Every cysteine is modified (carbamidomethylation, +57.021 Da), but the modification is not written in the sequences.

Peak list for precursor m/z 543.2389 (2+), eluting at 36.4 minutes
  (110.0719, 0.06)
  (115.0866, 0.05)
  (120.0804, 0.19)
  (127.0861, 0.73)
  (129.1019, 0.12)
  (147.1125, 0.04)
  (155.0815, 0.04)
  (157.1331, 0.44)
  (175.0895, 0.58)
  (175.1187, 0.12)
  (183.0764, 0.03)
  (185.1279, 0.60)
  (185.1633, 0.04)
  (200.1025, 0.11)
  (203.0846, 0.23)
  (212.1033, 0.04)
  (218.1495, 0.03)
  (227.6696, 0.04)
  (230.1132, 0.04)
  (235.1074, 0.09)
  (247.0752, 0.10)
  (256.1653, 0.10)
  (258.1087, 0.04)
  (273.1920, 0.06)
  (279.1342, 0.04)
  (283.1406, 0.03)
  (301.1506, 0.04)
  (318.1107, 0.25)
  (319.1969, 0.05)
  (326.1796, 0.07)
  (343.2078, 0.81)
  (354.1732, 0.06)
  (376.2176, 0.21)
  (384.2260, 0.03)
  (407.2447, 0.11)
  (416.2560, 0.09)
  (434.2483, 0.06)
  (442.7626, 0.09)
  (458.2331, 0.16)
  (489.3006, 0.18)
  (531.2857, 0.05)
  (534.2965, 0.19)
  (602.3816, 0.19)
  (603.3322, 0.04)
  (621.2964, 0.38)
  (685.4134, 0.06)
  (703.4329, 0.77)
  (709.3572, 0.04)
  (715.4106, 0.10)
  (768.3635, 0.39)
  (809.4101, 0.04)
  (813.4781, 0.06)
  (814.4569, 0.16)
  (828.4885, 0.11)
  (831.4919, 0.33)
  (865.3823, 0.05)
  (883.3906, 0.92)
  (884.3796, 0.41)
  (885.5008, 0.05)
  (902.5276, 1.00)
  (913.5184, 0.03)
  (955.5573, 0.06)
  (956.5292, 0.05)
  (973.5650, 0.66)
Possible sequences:
  AMDFYDPAR - 99%
PTMs: none
Formula: C48H68N12O15S
Calculated mass: 1084.4648 Da
Mass error: -1.4 ppm
Share of listed intensity explained: 34%
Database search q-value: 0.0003
From protein: Bifunctional 3'-phosphoadenosine 5'-phosphosulfate synthase 2 (PAPSS2, O95340)
Location: 561-569
Organism: Homo sapiens
Neutral mass: 1084.463 Da
Order not fixed by the main ion series: A1-M2, P7-A8
Ions assigned:
  (110.0719, 0.06) unknown
  (115.0866, 0.05) unknown
  (120.0804, 0.19) F immonium
  (127.0861, 0.73) unknown
  (129.1019, 0.12) unknown
  (147.1125, 0.04) unknown
  (155.0815, 0.04) unknown
  (157.1331, 0.44) unknown
  (175.0895, 0.58) a2+
  (175.1187, 0.12) y1+
  (183.0764, 0.03) unknown
  (185.1279, 0.60) unknown
  (185.1633, 0.04) unknown
  (200.1025, 0.11) unknown
  (203.0846, 0.23) b2+
  (212.1033, 0.04) unknown
  (218.1495, 0.03) unknown
  (227.6696, 0.04) unknown
  (230.1132, 0.04) unknown
  (235.1074, 0.09) unknown
  (247.0752, 0.10) unknown
  (256.1653, 0.10) unknown
  (258.1087, 0.04) unknown
  (273.1920, 0.06) unknown
  (279.1342, 0.04) unknown
  (283.1406, 0.03) unknown
  (301.1506, 0.04) unknown
  (318.1107, 0.25) b3+
  (319.1969, 0.05) unknown
  (326.1796, 0.07) y3-NH3+
  (343.2078, 0.81) y3+
  (354.1732, 0.06) unknown
  (376.2176, 0.21) unknown
  (384.2260, 0.03) unknown
  (407.2447, 0.11) unknown
  (416.2560, 0.09) unknown
  (434.2483, 0.06) unknown
  (442.7626, 0.09) unknown
  (458.2331, 0.16) y4+
  (489.3006, 0.18) unknown
  (531.2857, 0.05) unknown
  (534.2965, 0.19) unknown
  (602.3816, 0.19) unknown
  (603.3322, 0.04) unknown
  (621.2964, 0.38) y5+
  (685.4134, 0.06) unknown
  (703.4329, 0.77) unknown
  (709.3572, 0.04) unknown
  (715.4106, 0.10) unknown
  (768.3635, 0.39) y6+
  (809.4101, 0.04) unknown
  (813.4781, 0.06) unknown
  (814.4569, 0.16) unknown
  (828.4885, 0.11) unknown
  (831.4919, 0.33) unknown
  (865.3823, 0.05) y7-H2O+
  (883.3906, 0.92) y7+
  (884.3796, 0.41) unknown
  (885.5008, 0.05) unknown
  (902.5276, 1.00) unknown
  (913.5184, 0.03) unknown
  (955.5573, 0.06) unknown
  (956.5292, 0.05) unknown
  (973.5650, 0.66) unknown
Probable co-eluting peptide: IAAQTLLGTAK/2 at m/z 543.83, with 147.1125 y1+, 185.1279 b2+, 218.1495 y2+, 256.1653 b3+, 319.1969 y3+, 376.2176 y4+, 489.3006 y5+, 602.3816 y6+, 703.4329 y7+, 831.4919 y8+, 902.5276 y9+, 973.5650 y10+

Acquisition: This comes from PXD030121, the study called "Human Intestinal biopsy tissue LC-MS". The specimen is from Homo sapiens. Enzyme used for proteolysis: trypsin. Acquired on Orbitrap Exploris 480 with HCD.